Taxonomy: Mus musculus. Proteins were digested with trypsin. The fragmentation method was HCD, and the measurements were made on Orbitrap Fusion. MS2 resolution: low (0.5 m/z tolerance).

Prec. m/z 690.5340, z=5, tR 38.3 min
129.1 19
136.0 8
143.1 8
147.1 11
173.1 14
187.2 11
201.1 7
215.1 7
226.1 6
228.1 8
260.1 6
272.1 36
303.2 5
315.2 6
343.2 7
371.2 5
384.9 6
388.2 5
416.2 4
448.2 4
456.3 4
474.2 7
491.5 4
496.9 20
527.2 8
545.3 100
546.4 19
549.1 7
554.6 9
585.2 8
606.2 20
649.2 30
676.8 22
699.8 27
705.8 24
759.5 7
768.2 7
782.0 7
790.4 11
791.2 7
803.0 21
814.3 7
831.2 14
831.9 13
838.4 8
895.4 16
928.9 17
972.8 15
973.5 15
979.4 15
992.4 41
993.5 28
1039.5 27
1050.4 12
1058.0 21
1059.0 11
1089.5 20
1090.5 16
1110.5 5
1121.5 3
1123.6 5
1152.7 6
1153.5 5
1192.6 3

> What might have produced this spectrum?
{"KPSPFLSHSGDHEANGPGETSLNPPGFATATAEK": "confident, 99%"}

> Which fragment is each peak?
mz,ion
129.1,y1-H2O+
147.1,y1+
226.1,b2+
260.1,y5++
496.9,y10++
545.3,y11++
606.2,b18+++
649.2,b19+++
803.0,b15++
838.4,y8+
895.4,y9+
972.8,b19++
992.4,y10+
993.5,y10+ isotope
1058.0,b21-H2O++
1089.5,y11+
1090.5,y11+ isotope
1123.6,b22++